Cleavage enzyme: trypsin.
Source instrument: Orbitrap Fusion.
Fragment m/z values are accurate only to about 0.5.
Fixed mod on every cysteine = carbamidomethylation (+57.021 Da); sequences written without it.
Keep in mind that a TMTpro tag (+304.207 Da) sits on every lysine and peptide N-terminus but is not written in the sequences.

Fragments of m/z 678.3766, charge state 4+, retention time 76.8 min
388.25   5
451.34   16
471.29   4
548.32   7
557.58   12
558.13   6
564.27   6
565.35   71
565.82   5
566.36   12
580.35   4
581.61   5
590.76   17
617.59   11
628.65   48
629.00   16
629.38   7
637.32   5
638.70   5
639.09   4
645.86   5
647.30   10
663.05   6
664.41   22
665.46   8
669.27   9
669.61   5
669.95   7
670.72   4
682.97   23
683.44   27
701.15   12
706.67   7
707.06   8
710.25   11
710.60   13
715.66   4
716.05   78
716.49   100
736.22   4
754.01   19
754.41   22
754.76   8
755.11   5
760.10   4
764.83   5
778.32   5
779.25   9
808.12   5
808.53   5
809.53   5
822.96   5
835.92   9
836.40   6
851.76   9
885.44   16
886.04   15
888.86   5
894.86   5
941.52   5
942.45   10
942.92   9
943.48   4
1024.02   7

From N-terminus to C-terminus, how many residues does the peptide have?
Its length is 18 residues.

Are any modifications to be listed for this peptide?
No, none to report.

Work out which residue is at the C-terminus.
K (lysine).

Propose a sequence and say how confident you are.
SRPSFHPLSDELVNYVNK
Probability: 99%
Other contenders: none in contention

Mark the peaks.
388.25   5 [n/a]
451.34   16 [y1]
471.29   4 [n/a]
548.32   7 [n/a]
557.58   12 [b7^2 or b12^3]
558.13   6 [n/a]
564.27   6 [n/a]
565.35   71 [y2]
565.82   5 [n/a]
566.36   12 [n/a]
580.35   4 [n/a]
581.61   5 [n/a]
590.76   17 [b13^3]
617.59   11 [n/a]
628.65   48 [b14^3]
629.00   16 [n/a]
629.38   7 [n/a]
637.32   5 [n/a]
638.70   5 [n/a]
639.09   4 [n/a]
645.86   5 [n/a]
647.30   10 [y3-NH3]
663.05   6 [n/a]
664.41   22 [y3]
665.46   8 [y3 13C]
669.27   9 [n/a]
669.61   5 [n/a]
669.95   7 [n/a]
670.72   4 [n/a]
682.97   23 [n/a]
683.44   27 [n/a]
701.15   12 [n/a]
706.67   7 [n/a]
707.06   8 [n/a]
710.25   11 [n/a]
710.60   13 [n/a]
715.66   4 [n/a]
716.05   78 [n/a]
716.49   100 [b16^3]
736.22   4 [n/a]
754.01   19 [n/a]
754.41   22 [b17^3]
754.76   8 [n/a]
755.11   5 [n/a]
760.10   4 [n/a]
764.83   5 [n/a]
778.32   5 [n/a]
779.25   9 [b11^2]
808.12   5 [n/a]
808.53   5 [n/a]
809.53   5 [n/a]
822.96   5 [n/a]
835.92   9 [b12^2]
836.40   6 [n/a]
851.76   9 [n/a]
885.44   16 [b13^2]
886.04   15 [n/a]
888.86   5 [n/a]
894.86   5 [n/a]
941.52   5 [y5]
942.45   10 [b14^2]
942.92   9 [n/a]
943.48   4 [n/a]
1024.02   7 [b15^2]

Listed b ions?
b11, b12, b13, b14, b15, b16 and b17.